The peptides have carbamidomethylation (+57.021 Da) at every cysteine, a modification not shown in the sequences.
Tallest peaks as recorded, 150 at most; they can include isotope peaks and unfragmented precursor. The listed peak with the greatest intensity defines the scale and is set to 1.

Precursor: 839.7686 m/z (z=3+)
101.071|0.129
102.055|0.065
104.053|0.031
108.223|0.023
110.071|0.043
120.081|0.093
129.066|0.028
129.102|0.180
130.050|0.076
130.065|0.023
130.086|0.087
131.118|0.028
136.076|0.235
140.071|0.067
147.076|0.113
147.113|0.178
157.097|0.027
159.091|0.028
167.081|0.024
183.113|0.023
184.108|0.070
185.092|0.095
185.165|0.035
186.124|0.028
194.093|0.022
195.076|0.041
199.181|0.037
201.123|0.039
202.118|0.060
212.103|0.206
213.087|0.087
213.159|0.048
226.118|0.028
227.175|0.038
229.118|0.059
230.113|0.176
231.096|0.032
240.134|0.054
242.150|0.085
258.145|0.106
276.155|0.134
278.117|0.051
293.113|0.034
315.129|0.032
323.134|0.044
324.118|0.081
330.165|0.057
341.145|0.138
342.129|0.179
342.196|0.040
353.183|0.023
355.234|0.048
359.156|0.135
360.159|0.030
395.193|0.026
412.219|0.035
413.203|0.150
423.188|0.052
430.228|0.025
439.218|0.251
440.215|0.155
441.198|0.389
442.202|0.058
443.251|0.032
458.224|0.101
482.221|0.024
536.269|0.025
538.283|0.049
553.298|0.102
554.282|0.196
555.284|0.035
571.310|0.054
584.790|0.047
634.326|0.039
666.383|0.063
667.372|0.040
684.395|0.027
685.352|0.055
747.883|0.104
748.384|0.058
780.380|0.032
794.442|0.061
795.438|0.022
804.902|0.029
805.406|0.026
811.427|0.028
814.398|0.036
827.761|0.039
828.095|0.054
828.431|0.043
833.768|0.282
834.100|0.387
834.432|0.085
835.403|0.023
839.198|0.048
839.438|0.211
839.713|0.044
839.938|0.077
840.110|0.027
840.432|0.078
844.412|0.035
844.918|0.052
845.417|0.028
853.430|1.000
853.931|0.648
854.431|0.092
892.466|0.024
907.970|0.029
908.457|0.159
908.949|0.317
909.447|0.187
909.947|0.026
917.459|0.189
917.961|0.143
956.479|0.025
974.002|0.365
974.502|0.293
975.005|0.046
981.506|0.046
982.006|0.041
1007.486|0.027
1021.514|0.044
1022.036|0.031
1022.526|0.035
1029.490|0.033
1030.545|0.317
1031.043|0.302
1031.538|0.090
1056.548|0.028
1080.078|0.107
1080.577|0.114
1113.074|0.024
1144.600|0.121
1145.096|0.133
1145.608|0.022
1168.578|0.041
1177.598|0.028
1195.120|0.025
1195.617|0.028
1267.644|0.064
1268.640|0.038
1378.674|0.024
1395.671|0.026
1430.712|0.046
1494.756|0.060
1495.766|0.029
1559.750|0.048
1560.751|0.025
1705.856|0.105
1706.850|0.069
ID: QTEVLLQPNPNARIEEFVYEK 99%
Mass error: -2.8 ppm
Intensity explained: 79%
Cleavages seen: 15 of 20
Source protein: Endophilin-B1 (SH3GLB1, Q9Y371)
Protein positions: 62-82
Protein's organism: Homo sapiens
Precursor neutral mass: 2516.284 Da
Annotation: 101.071 is a1, 102.055 is E immonium, 120.081 is F immonium, 129.102 is y1-H2O, 130.086 is y1-NH3, 136.076 is Y immonium, 147.113 is y1, 185.165 is int VL-CO, 199.181 is int LL-CO, 201.123 is int EV-CO, 202.118 is a2, 212.103 is b2-H2O, 213.087 is b2-NH3, 213.159 is int VL, 226.118 is int QP, 227.175 is int LL, 229.118 is int EV, 230.113 is b2, 231.096 is int TE, 242.150 is int LQ, 258.145 is y2-H2O, 276.155 is y2, 293.113 is int YE, 330.165 is int TEV, 341.145 is b3-H2O, 342.129 is b3-NH3, 355.234 is int LLQ, 359.156 is b3, 360.159 is b3 isotope, 430.228 is a4, 439.218 is y3, 440.215 is b4-H2O, 441.198 is b4-NH3, 442.202 is b4-NH3 isotope, 443.251 is int TEVL, 458.224 is b4, 538.283 is y4, 553.298 is b5-H2O, 554.282 is b5-NH3, 555.284 is b5-NH3 isotope, 571.310 is b5, 666.383 is b6-H2O, 667.372 is b6-NH3, 684.395 is b6, 685.352 is y5, 747.883 is y12^2, 748.384 is y12^2 isotope, 794.442 is b7-H2O, 804.902 is y13^2, 805.406 is y13^2 isotope, 814.398 is y6, 833.768 is precursor-H2O^3, 834.100 is precursor-H2O^3 isotope, 834.432 is precursor-H2O^3 2nd isotope, 844.918 is y14-NH3^2, 845.417 is y14-NH3^2 isotope, 853.430 is y14^2, 853.931 is y14^2 isotope, 854.431 is y14^2 2nd isotope, 907.970 is b16-H2O^2, 908.457 is b16-NH3^2, 908.949 is y15-NH3^2, 909.447 is y15-NH3^2 isotope, 909.947 is y15-NH3^2 2nd isotope, 917.459 is y15^2, 917.961 is y15^2 isotope, 974.002 is y16^2, 974.502 is y16^2 isotope, 975.005 is y16^2 2nd isotope, 981.506 is b17-H2O^2, 982.006 is b17-H2O^2 isotope, 1022.036 is y17-NH3^2, 1030.545 is y17^2, 1031.043 is y17^2 isotope, 1031.538 is y17^2 2nd isotope, 1080.078 is y18^2, 1080.577 is y18^2 isotope, 1144.600 is y19^2, 1145.096 is y19^2 isotope, 1195.120 is y20^2, 1195.617 is y20^2 isotope, 1494.756 is y12, 1495.766 is y12 isotope, 1705.856 is y14, 1706.850 is y14 isotope

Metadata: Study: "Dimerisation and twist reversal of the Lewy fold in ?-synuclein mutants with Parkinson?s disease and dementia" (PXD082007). The sample originates from Homo sapiens. Recorded for this sample: material: brain; extract: sarkosyl-insoluble fraction; clinical group: Parkinson's disease; method: label-free LC-MS/MS, Q Exactive Plus. Enzyme: trypsin. The fragments were produced by HCD.